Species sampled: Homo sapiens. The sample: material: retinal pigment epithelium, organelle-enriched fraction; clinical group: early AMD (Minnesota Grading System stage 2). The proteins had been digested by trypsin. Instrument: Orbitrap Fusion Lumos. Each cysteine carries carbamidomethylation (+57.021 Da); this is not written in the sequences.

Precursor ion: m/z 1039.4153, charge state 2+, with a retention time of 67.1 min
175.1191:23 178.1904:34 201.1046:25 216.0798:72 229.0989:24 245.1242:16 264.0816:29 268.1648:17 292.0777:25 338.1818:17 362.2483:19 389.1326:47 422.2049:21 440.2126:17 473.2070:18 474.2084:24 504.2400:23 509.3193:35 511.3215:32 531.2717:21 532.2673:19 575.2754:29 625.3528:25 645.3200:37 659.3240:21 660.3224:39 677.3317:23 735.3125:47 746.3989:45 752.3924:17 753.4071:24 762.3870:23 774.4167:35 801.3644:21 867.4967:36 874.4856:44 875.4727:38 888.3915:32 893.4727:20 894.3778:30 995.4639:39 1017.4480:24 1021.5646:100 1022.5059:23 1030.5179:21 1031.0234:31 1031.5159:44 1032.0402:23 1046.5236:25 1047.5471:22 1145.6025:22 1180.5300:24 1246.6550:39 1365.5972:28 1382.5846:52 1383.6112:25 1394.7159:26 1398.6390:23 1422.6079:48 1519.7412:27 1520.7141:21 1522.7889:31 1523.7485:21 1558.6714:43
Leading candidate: CMPMCSSTQFLCANNEK
Estimated confidence: confident
Modified residues: only the fixed ones
Precursor error: -1.7 ppm
Share of listed intensity explained: 16%
Cleavages seen: 8 of 16
Source protein: Low-density lipoprotein receptor-related protein 2 (LRP2, P98164)
Position in protein: 3508-3524
Peak labels: {"a2": 264.0816, "b2": 292.0777, "b3": 389.1326, "y4": 504.2400, "y5": 575.2754, "y6": 735.3125, "y8": 995.4639, "y12": 1398.6390, "y13": 1558.6714}